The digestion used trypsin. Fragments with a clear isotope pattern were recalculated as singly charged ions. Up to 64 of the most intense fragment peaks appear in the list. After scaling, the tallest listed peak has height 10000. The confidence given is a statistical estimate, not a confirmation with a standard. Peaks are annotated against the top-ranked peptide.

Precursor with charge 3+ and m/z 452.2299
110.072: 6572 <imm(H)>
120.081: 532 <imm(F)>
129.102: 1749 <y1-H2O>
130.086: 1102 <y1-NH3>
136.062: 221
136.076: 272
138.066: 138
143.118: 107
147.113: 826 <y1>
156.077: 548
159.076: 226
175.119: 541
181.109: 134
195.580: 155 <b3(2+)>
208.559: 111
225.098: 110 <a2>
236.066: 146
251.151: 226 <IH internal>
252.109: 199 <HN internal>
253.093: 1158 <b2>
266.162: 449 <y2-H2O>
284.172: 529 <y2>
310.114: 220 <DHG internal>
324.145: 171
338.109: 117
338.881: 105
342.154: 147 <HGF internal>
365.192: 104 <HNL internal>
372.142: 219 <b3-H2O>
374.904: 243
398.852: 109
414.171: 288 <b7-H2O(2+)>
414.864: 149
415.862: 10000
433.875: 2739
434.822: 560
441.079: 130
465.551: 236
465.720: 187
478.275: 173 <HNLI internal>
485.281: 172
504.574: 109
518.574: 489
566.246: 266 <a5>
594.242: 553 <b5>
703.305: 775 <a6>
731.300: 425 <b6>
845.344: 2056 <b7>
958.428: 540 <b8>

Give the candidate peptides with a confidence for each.
HDHGFHNLIHK
How sure: secure, 99%
Also possible: none in contention

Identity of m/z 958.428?
m/z 958.428, ion b8, the first 8 residues (HDHGFHNL), charge 1+.

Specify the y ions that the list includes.
y1 and y2.

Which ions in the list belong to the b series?
b2, b3, b5, b6, b7 and b8.

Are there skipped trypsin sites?
None present.